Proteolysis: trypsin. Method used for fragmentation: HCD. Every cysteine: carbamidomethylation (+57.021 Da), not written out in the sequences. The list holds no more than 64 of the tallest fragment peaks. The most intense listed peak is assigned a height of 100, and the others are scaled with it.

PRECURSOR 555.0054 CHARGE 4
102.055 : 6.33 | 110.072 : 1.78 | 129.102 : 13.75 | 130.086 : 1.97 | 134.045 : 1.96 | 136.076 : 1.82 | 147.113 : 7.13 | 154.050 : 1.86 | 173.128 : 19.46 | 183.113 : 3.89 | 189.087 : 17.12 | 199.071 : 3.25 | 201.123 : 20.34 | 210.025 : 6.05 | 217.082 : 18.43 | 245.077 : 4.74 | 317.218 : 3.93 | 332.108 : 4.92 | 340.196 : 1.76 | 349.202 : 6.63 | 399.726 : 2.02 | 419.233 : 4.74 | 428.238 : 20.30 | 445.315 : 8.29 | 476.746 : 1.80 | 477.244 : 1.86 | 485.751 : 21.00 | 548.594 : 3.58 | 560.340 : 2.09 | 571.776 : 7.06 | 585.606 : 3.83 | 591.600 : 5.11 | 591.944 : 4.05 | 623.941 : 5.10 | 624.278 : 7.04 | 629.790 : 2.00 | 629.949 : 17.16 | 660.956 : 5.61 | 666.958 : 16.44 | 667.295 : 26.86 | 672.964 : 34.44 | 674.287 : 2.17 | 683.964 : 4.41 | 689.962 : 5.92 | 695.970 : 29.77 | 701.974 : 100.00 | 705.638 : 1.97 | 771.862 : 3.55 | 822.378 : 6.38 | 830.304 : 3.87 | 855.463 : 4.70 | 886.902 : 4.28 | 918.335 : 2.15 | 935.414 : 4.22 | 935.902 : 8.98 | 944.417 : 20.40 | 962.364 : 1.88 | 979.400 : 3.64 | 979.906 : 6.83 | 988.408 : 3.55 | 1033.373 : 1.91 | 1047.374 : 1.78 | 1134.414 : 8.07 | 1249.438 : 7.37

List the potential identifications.
ISEDETERN[Deamidated]GDDGTHDKGLK
How sure: secure, 99%
Could also be: none

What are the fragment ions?
E immonium = 102.055; H immonium = 110.072; y1-H2O = 129.102; y1-NH3 = 130.086; y1 = 147.113; a2 = 173.128; b2-H2O = 183.113; internal SE-CO = 189.087; internal SE-H2O = 199.071; b2 = 201.123; internal SE = 217.082; internal ED = 245.077; y3 = 317.218; internal SED = 332.108; y6-H2O 2+ = 340.196; y6 2+ = 349.202; y7 2+ = 399.726; y8-H2O 2+ = 419.233; y8 2+ = 428.238; y4 = 445.315; y9-H2O 2+ = 476.746; y9-NH3 2+ = 477.244; y9 2+ = 485.751; y15 3+ = 548.594; y5 = 560.340; y11 2+ = 571.776; y16 3+ = 591.600; y17 3+ = 629.949; y18 3+ = 672.964; y19 3+ = 701.974; y14 2+ = 771.862; y15 2+ = 822.378; y8 = 855.463; y16 2+ = 886.902; y17-H2O 2+ = 935.414; y17-NH3 2+ = 935.902; y17 2+ = 944.417; b18 2+ = 979.400; b18 2+ 13C = 979.906

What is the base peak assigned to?
Peak m/z 701.974 -> y19 3+: the last 19 residues (SEDETERNGDDGTHDKGLK), charge 3+.